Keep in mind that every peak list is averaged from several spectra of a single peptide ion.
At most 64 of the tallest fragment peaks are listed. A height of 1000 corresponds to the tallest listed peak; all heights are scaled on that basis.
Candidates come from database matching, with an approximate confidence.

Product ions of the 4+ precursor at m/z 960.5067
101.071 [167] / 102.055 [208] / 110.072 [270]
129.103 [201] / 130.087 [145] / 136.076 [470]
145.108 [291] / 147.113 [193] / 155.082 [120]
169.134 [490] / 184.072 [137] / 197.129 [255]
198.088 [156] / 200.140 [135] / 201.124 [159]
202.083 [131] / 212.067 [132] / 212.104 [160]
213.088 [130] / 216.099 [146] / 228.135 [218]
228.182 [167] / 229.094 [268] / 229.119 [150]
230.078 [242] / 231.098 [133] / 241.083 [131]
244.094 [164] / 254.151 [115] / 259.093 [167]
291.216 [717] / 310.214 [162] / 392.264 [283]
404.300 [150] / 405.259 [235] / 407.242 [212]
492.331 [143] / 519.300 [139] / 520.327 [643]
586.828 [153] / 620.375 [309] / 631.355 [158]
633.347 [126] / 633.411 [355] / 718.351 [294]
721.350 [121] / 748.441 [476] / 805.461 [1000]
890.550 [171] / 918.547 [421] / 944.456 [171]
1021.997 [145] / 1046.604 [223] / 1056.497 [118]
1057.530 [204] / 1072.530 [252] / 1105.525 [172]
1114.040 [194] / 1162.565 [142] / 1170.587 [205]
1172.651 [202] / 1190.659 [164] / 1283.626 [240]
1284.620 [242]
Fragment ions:
291.216: y1
405.259: y2
519.300: y3
633.347: y4
1072.530: y8
1283.626: y10
1114.040: y17(2+)
1170.587: y18(2+)
407.242: b2
520.327: b3
633.411: b4
748.441: b5
805.461: b6
918.547: b7
1046.604: b8
1190.659: b10
1105.525: y17-17(2+)
1172.651: b10-18
492.331: a3
890.550: a7
155.082: internal GP
169.134: internal PV-28
197.129: internal PV
198.088: internal QS-18
200.140: internal IN-28
201.124: internal LD-28
212.104: internal PN
216.099: internal QS
228.135: internal IN
229.094: internal NN
229.119: internal LD
254.151: internal GPV
310.214: internal PVL
101.071: immonium Q
102.055: immonium E
136.076: immonium Y
145.108: tag ion
1284.620: y10 13C
Candidate peptides:
- [iTRAQ4plex]-VYLLDGLQSGPVLINADEQNK[iTRAQ4plex]PNPNNNNNNK[iTRAQ4plex], 99%
Mods: an iTRAQ 4-plex tag on the N-terminus, an iTRAQ 4-plex tag on K21 and an iTRAQ 4-plex tag on K31
Explained intensity: 69%
Bonds covered: 16 of 30
Organism: Plasmodium falciparum

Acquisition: The biological source of the sample is Plasmodium falciparum. The method of fragmentation was HCD.